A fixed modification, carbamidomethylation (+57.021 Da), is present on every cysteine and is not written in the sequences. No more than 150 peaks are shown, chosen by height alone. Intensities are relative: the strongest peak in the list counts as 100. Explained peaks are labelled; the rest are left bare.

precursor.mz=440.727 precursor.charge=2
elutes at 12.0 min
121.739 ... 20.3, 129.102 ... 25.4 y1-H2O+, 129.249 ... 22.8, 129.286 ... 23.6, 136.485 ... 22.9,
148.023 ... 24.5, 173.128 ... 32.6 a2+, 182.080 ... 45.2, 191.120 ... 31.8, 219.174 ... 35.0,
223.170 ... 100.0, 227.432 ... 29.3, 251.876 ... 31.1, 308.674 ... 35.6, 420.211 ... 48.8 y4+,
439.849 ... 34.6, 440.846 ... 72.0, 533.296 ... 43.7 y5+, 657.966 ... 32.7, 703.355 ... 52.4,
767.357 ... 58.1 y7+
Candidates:
1. LSM(+15.99)ISGEK (90%)
Mods: oxidation on M3; Molecular formula: C36H65N9O14S; Intensity explained: 25%; Backbone bonds with an ion: 3 of 7; Source protein: 2-oxoglutarate dehydrogenase E1 component (VC_2087, Q9KQB3); Observed mass: 879.439 Da; Order not shown by the fragments: S2-M3, S5-K8

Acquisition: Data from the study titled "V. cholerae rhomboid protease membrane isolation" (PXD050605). Sample source (organism): Vibrio cholerae O1 biovar El Tor str. N16961. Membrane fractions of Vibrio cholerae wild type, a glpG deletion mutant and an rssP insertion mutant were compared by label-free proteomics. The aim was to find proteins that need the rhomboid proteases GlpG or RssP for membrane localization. Sample conditions: strain: N16961; material: membrane fraction; fraction: gel band 10. Protease for the digest: trypsin. Note that the instrument was Orbitrap Fusion Lumos.